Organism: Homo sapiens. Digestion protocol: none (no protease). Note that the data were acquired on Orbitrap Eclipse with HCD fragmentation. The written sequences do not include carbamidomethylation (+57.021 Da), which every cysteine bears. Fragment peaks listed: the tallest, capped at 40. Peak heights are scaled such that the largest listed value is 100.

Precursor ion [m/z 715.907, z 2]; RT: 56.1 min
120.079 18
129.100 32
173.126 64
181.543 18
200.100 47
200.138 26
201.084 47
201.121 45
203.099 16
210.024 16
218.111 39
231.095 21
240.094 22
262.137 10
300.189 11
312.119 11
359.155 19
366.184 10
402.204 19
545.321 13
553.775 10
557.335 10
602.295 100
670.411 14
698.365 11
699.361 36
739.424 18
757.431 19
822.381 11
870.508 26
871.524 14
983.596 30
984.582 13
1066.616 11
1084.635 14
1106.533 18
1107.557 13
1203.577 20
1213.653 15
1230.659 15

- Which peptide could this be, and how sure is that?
  SIVEKSILLTEQA
Probability: 99%
Alternative assignments: none found

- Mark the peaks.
  218.111: y2 | 1230.659: y11 | 201.121: b2 | 300.189: b3 | 557.335: b5 | 757.431: b7 | 870.508: b8 | 983.596: b9 | 1084.635: b10 | 200.100: y2-H2O | 201.084: y2-NH3 | 984.582: y9-H2O | 1213.653: y11-NH3 | 739.424: b7-H2O | 173.126: a2 | 359.155: internal TEQ